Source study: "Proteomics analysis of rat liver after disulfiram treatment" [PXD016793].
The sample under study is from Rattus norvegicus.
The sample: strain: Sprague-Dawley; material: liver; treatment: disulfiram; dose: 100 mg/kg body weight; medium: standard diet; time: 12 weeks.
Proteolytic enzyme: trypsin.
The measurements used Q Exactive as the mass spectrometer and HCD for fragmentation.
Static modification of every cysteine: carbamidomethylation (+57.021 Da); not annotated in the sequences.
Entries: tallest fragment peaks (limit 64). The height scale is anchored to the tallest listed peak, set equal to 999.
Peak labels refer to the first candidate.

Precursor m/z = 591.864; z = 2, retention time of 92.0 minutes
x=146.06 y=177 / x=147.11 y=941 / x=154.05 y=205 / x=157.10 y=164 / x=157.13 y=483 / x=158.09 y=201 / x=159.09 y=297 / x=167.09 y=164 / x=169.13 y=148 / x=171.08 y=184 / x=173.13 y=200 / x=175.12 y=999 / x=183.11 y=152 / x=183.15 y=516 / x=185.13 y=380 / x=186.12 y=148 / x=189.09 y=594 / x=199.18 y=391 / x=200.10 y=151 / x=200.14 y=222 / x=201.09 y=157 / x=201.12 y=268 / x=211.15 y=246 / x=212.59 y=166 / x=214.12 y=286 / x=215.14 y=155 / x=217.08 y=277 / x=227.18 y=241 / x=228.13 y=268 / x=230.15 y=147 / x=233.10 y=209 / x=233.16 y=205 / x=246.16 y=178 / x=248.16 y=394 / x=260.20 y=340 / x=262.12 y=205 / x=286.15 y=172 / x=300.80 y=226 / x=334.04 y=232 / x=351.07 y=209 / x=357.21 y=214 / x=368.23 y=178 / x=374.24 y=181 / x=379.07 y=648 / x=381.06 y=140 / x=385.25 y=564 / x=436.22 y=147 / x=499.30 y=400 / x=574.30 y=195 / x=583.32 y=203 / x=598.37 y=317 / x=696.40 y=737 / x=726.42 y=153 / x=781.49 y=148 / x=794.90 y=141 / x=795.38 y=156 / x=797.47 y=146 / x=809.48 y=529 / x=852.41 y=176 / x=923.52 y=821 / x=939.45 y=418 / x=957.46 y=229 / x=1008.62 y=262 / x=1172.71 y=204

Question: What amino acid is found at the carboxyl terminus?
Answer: That is lysine (K).

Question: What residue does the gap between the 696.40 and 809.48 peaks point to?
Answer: The two peaks differ by 113.08; this matches leucine or isoleucine (L/I), residue mass 113.08.

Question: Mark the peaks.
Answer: y1 = 147.11, y2 = 260.20, y3 = 374.24, b2 = 286.15, b5 = 583.32, b6 = 696.40, b7 = 809.48, b8 = 923.52, y3-NH3 = 357.21, a7 = 781.49

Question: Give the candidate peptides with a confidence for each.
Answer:
1. REPLSLINLK - confident